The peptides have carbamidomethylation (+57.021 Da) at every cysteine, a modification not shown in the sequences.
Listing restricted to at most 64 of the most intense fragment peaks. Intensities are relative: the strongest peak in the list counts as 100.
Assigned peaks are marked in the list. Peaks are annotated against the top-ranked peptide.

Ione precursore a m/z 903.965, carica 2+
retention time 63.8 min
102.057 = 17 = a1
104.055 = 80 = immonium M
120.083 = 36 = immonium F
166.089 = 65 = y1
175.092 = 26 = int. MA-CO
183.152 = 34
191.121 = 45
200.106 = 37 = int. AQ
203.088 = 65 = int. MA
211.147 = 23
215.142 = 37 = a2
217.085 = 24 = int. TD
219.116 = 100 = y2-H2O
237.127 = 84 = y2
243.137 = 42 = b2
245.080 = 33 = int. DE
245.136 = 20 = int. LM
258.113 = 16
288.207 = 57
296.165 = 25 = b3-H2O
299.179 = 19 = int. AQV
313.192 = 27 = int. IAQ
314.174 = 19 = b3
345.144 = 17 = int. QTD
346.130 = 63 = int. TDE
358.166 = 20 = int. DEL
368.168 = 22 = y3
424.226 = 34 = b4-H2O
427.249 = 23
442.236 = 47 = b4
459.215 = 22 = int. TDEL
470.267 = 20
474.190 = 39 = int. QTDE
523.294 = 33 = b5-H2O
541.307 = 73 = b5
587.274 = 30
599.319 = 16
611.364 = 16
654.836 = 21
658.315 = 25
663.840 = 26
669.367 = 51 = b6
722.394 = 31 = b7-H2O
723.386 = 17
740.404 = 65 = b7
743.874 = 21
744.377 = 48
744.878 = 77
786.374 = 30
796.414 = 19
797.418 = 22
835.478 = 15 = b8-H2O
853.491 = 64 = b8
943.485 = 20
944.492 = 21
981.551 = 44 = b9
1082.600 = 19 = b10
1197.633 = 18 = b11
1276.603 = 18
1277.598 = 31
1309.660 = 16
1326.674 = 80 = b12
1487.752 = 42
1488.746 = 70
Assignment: EIAQVQALQTDELMAF (confidence 0.99)
Monoisotopic mass: 1805.8870 Da; Bonds covered: 14 of 15; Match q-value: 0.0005; Organism: Brochothrix thermosphacta; Measured neutral mass: 1805.915 Da; Specificity: one end was not made by the enzyme

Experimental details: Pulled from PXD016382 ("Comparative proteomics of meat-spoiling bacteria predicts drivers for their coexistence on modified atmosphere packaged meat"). The sample: material: bacterial cells; medium: meat simulation medium; time: exponential growth phase. The protease used was trypsin. The instrument was Q Exactive HF-X, and the fragmentation method was HCD.